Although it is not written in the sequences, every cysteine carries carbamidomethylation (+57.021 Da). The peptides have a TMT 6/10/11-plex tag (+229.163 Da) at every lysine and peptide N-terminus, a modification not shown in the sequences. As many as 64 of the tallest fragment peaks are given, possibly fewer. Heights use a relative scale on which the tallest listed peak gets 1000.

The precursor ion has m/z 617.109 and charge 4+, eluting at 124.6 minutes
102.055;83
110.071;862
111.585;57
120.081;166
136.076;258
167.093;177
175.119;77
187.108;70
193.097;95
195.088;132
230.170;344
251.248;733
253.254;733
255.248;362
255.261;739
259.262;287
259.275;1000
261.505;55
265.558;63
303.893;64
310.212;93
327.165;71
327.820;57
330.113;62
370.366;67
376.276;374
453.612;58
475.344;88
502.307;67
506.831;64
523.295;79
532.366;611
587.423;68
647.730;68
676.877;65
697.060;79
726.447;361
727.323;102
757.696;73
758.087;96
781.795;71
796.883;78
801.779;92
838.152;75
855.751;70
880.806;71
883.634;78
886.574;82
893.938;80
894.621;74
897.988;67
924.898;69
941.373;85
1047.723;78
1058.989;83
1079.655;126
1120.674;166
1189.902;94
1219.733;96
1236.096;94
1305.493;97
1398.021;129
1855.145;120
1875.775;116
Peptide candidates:
1. KAIDFSVYDEIGHGVK (confidence 0.99)
Modifications: only the fixed ones | Bonds covered: 8 of 15 | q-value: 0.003 | From protein: Abl interactor (MGAL_10B054281, A0A8B6D7N6) | Protein positions: 108-123 | Organism: Mytilus galloprovincialis | Measured neutral mass: 2464.407 Da | Order taken from the database: A2-D4, F5-S6, Y8-I11, G12-H13
Peak assignments:
102.055;83 "imm(E)"
110.071;862 "imm(H)"
111.585;57 "?"
120.081;166 "imm(F)"
136.076;258 "imm(Y)"
167.093;177 "?"
175.119;77 "?"
187.108;70 "?"
193.097;95 "?"
195.088;132 "?"
230.170;344 "whole tag"
251.248;733 "?"
253.254;733 "?"
255.248;362 "?"
255.261;739 "?"
259.262;287 "?"
259.275;1000 "?"
261.505;55 "?"
265.558;63 "?"
303.893;64 "?"
310.212;93 "?"
327.165;71 "?"
327.820;57 "?"
330.113;62 "?"
370.366;67 "?"
376.276;374 "y1"
453.612;58 "?"
475.344;88 "y2"
502.307;67 "?"
506.831;64 "?"
523.295;79 "?"
532.366;611 "y3"
587.423;68 "b1"
647.730;68 "?"
676.877;65 "?"
697.060;79 "?"
726.447;361 "y5"
727.323;102 "?"
757.696;73 "?"
758.087;96 "?"
781.795;71 "?"
796.883;78 "?"
801.779;92 "?"
838.152;75 "?"
855.751;70 "?"
880.806;71 "?"
883.634;78 "?"
886.574;82 "b4"
893.938;80 "?"
894.621;74 "?"
897.988;67 "?"
924.898;69 "?"
941.373;85 "?"
1047.723;78 "?"
1058.989;83 "?"
1079.655;126 "?"
1120.674;166 "b6"
1189.902;94 "?"
1219.733;96 "b7"
1236.096;94 "?"
1305.493;97 "?"
1398.021;129 "?"
1855.145;120 "?"
1875.775;116 "?"

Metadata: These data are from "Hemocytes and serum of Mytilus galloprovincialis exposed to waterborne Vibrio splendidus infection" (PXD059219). Sample species: Mytilus galloprovincialis. Mediterranean mussels were challenged with waterborne Vibrio splendidus for 24 hours and hemolymph proteomes were compared with unchallenged controls. Hemocytes and serum were analysed separately, each as a TMT 10-plex of 5 control and 5 infected pools, fractionated into 8 high-pH fractions. Conditions of this sample: run type: fraction series; material: hemocytes; tmt mix: 5 control and 5 Vibrio splendidus infected pools; fraction: high pH fraction 6. The peptides come from proteins digested with trypsin. The mass spectrometer was LTQ Orbitrap Elite.